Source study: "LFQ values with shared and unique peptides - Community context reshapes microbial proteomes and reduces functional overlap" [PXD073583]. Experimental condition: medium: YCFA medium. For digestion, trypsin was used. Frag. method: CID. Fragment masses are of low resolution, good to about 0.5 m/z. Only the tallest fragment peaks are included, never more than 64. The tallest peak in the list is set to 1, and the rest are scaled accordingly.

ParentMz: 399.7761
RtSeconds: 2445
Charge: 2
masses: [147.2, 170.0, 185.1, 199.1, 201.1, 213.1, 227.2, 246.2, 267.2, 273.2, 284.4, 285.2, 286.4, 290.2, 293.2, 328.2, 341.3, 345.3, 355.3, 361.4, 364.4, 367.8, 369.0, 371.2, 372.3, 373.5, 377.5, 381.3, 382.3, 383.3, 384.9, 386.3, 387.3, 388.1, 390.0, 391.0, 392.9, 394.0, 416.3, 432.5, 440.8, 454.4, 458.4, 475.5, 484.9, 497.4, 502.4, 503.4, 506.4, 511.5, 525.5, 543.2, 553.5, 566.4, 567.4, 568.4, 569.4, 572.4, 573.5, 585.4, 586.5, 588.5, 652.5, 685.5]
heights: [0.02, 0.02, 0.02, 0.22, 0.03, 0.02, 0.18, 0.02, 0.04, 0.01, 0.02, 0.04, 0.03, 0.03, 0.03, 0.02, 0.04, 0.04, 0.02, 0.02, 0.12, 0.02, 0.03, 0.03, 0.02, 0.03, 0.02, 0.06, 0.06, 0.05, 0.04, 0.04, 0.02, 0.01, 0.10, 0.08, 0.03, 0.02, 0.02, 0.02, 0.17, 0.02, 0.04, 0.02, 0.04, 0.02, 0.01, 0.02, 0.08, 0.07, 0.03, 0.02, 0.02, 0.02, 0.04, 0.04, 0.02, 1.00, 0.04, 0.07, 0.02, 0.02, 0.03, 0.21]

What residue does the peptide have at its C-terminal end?
K (lysine).

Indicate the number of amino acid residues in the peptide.
Length: 7 residues.

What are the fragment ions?
147.2 -> y(1) | 199.1 -> a(2) | 227.2 -> b(2) | 246.2 -> y(2) | 341.3 -> b(3) | 345.3 -> y(3) | 458.4 -> y(4) | 553.5 -> b(5) | 572.4 -> y(5) | 573.5 -> y(5) iso1 | 652.5 -> b(6) | 685.5 -> y(6)

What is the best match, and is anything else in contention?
{"ILNIVVK": "very strong"}

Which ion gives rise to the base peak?
The m/z 572.4 peak is y(5), meaning the last 5 residues (NIVVK), charge 1+.

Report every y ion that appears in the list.
y1, y2, y3, y4, y5 and y6.